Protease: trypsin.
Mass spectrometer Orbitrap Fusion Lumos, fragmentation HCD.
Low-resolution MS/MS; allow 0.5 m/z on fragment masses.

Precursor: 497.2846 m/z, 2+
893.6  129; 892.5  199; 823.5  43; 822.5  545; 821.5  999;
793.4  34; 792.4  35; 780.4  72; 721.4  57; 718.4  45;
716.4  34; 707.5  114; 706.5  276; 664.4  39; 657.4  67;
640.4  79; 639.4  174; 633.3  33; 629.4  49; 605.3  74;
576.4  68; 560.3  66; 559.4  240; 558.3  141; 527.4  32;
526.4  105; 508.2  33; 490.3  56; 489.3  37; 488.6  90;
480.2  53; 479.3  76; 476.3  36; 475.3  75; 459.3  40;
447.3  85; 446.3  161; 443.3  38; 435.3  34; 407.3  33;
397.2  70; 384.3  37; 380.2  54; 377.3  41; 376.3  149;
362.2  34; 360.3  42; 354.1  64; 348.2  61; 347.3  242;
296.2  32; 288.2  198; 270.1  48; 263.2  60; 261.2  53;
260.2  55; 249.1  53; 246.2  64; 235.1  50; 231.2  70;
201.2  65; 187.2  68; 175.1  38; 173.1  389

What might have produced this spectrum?
TADFLVTVK
Conf.: 0.99

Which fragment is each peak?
{"173.1": "b2", "246.2": "y2", "260.2": "a3", "270.1": "b3-H2O", "288.2": "b3", "347.3": "y3", "407.3": "a4", "435.3": "b4", "446.3": "y4", "488.6": "parent-H2O++", "559.4": "y5", "560.3": "y5 isotope", "629.4": "b6-H2O", "706.5": "y6", "707.5": "y6 isotope", "821.5": "y7", "822.5": "y7 isotope", "892.5": "y8", "893.6": "y8 isotope"}

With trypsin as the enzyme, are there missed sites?
No missed sites.

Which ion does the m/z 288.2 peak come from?
The ion b3 gives the peak at m/z 288.2; it corresponds to the first 3 residues (TAD), charge 1+.

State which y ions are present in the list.
y2, y3, y4, y5, y6, y7 and y8.